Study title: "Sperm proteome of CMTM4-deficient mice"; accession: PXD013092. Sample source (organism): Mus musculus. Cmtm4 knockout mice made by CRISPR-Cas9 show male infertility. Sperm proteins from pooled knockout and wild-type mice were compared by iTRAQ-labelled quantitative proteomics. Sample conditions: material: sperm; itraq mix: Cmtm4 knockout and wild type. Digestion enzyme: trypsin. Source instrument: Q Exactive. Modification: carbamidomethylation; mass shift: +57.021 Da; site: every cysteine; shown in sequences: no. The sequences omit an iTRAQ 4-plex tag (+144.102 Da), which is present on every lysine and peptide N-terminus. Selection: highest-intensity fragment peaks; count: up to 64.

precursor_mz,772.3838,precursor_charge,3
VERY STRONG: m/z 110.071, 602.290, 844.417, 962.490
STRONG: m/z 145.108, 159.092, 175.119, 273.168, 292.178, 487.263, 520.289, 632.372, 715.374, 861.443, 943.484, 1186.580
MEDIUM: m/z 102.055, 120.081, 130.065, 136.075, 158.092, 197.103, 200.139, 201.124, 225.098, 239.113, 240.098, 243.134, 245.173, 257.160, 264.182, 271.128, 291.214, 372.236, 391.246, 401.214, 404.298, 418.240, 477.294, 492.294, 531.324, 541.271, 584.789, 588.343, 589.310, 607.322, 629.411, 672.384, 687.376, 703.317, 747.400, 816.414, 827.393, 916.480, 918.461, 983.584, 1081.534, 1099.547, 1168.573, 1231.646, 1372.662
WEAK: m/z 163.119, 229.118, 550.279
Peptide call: QVDDLEVWSHTNDTIGSVR (confidence 99%)
Modified residues: only the fixed ones
Chemical formula: C96[13C]3H155N28[15N]O35
Precursor error: -0.7 ppm
Source protein: Ubiquitin carboxyl-terminal hydrolase 9X (Usp9x, P70398)
Protein positions: 898-916
Species: Mus musculus
Order taken from the database: G16-V18
Assignments:
102.055,E immonium
110.071,H immonium
145.108,intact tag
158.092,y1-NH3
159.092,W immonium
175.119,y1
197.103,int. SH-CO
201.124,int. DL-CO
225.098,int. SH
229.118,int. DL
239.113,int. HT
243.134,int. LE
245.173,a1
257.160,y2-NH3
273.168,b1
372.236,b2
401.214,y4-NH3
418.240,y4
487.263,b3
531.324,y5
541.271,y10-H2O 2+
550.279,y10 2+
584.789,y11-H2O 2+
602.290,b4
632.372,y6
687.376,a5
715.374,b5
747.400,y7
827.393,b6-NH3
844.417,b6
861.443,y8
943.484,b7
962.490,y9
1081.534,y10-H2O
1099.547,y10
1168.573,y11-H2O
1186.580,y11
1372.662,y12